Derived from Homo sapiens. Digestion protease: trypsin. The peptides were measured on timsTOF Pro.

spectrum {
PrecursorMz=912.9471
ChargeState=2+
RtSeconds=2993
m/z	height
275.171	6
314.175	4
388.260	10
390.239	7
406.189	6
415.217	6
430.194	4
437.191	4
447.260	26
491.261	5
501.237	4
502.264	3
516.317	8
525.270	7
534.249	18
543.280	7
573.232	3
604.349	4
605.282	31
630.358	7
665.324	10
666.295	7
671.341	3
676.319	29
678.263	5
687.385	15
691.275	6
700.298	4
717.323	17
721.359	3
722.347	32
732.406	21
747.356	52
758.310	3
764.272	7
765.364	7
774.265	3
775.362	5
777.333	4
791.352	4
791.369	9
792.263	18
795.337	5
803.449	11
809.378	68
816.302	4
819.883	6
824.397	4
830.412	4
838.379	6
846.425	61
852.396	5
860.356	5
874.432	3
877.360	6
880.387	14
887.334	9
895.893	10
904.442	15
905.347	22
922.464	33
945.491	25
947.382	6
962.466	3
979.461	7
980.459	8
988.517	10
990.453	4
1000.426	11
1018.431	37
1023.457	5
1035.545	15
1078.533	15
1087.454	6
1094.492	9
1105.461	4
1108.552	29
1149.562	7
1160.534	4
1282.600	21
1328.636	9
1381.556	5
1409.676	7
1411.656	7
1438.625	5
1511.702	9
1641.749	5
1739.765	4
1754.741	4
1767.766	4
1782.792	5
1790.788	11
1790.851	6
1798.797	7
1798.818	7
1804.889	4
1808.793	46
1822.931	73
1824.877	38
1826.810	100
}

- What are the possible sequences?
  * AIETQC[Propionamide]YVVAAAQC[Propionamide]GR (prob. 99%)

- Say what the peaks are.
  314.175 -> b3 | 406.189 -> y3 | 415.217 -> b4 | 525.270 -> b5-H2O | 534.249 -> y4 | 543.280 -> b5 | 605.282 -> y5 | 676.319 -> y6 | 700.298 -> b6-NH3 | 717.323 -> b6 | 747.356 -> y7 | 846.425 -> y8 | 852.396 -> a7 | 880.387 -> b7 | 904.442 -> p-NH3^2 | 945.491 -> y9 | 979.461 -> b8 | 980.459 -> b8 iso1 | 1078.533 -> b9 | 1108.552 -> y10 | 1149.562 -> b10 | 1282.600 -> y11 | 1511.702 -> y13 | 1824.877 -> p